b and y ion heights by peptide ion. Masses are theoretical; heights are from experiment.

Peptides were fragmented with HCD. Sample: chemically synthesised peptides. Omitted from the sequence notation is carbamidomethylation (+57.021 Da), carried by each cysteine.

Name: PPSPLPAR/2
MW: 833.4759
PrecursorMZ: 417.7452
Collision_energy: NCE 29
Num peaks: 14
175.119 22 y1
195.113 10 b2
246.156 1 y2
277.176 48 y5^2
282.145 14 b3
320.692 10 y6^2
343.209 33 y3
369.219 47 y7^2
456.293 8 y4
492.282 5 b5
553.346 99 y5
640.378 56 y6
660.372 3 b7
737.430 100 y7

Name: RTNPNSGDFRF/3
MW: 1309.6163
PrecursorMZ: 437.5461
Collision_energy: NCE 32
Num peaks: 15
166.086 14 y1
235.130 1 b4^2
235.132 1 y3^2
258.156 9 b2
322.187 23 y2
335.667 1 b6^2
372.199 100 b3
469.252 63 b4
469.256 63 y3
583.295 13 b5
584.283 19 y4
641.304 16 y5
728.336 19 y6
842.375 4 b8
842.379 4 y7

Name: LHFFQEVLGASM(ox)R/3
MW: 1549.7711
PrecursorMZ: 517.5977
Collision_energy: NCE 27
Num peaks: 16
175.119 8 y1
251.150 6 b2
325.668 12 y6^2
337.176 7 b5^2
398.219 7 b3
401.698 13 b6^2
409.186 12 y3
451.232 4 b7^2
480.223 12 y4
537.245 100 y5
545.287 6 b4
650.329 53 y6
673.346 15 b5
749.397 7 y7
802.388 69 b6
901.457 43 b7